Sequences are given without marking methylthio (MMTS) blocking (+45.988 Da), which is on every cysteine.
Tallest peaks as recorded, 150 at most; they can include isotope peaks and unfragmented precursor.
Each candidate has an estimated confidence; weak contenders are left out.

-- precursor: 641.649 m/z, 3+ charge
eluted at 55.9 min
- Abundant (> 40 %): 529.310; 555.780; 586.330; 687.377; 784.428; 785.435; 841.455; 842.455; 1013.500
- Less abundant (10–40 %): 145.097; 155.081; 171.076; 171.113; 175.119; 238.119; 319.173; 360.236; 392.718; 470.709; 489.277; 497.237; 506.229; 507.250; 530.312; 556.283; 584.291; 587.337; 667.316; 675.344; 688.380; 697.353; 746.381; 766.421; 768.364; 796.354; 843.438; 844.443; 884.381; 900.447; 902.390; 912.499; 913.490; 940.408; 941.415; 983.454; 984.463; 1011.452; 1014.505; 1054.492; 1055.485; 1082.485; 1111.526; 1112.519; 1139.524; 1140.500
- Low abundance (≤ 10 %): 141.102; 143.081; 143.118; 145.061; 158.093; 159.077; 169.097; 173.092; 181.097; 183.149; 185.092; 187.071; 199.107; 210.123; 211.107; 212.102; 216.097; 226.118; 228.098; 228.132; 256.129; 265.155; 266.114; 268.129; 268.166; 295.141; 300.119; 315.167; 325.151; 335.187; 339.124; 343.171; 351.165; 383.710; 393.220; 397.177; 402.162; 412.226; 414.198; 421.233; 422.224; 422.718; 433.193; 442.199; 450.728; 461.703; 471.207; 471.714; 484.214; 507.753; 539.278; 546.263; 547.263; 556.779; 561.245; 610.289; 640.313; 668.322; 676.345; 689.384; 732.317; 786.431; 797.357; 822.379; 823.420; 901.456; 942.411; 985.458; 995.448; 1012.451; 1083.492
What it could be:
#1 GERGPP(+15.99)GESGAAGPTGPIGSR: 70%
Fragment matches:
- internal AA, 143.081
- internal IG-CO, 143.118
- internal SG, 145.061
- internal GP, 155.081
- y1-NH3, 158.093
- a2, 159.077
- internal P(+15.99)G, 171.076
- internal IG, 171.113
- y1, 175.119
- internal PT-H2O, 181.097
- b2, 187.071
- internal PT, 199.107
- internal PP(+15.99), 211.107
- internal SGA, 216.097
- internal AGP, 226.118
- internal GPT-H2O, 238.119
- internal GPT, 256.129
- y5++, 265.155
- internal GPP(+15.99), 268.129
- internal GPI, 268.166
- internal P(+15.99)GE, 300.119
- y3, 319.173
- internal GPP(+15.99)G, 325.151
- y7-H2O++, 335.187
- b3, 343.171
- y8-H2O++, 383.710
- y8++, 392.718
- y8++ isotope, 393.220
- internal PP(+15.99)GE, 397.177
- y9-H2O++, 412.226
- y9++, 421.233
- b9-H2O++, 433.193
- b9++, 442.199
- b10-H2O++, 461.703
- b10++, 470.709
- b10++ isotope, 471.207
- b10++ 2nd isotope, 471.714
- b5, 497.237
- b11++, 506.229
- y5, 529.310
- y5 isotope, 530.312
- y13-NH3++, 555.780
- y13-NH3++ isotope, 556.283
- y13-NH3++ 2nd isotope, 556.779
- b13-H2O++, 561.245
- y6, 586.330
- y6 isotope, 587.337
- b6, 610.289
- b7, 667.316
- b7 isotope, 668.322
- y7, 687.377
- y7 isotope, 688.380
- y7 2nd isotope, 689.384
- y8-H2O, 766.421
- a8, 768.364
- y8, 784.428
- y8 isotope, 785.435
- y8 2nd isotope, 786.431
- b8, 796.354
- b8 isotope, 797.357
- b19-H2O++, 822.379
- y9, 841.455
- y9 isotope, 842.455
- y10, 912.499
- y10 isotope, 913.490
- b10, 940.408
- b10 isotope, 941.415
- b10 2nd isotope, 942.411
- a11, 983.454
- a11 isotope, 984.463
- a11 2nd isotope, 985.458
- b11, 1011.452
- b11 isotope, 1012.451
- a12, 1054.492
- a12 isotope, 1055.485
- b12, 1082.485
- b12 isotope, 1083.492
- a13, 1111.526
- a13 isotope, 1112.519
- b13, 1139.524

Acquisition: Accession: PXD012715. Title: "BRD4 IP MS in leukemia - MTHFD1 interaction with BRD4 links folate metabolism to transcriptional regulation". This sample is of Homo sapiens origin. Sample conditions: material: nuclear extract of leukemia cells; treatment: IgG control pull-down; extract: BRD4 immunopurification, on-bead digest. The protease used was trypsin. Peptides were fragmented with HCD and the spectra were recorded on Q Exactive.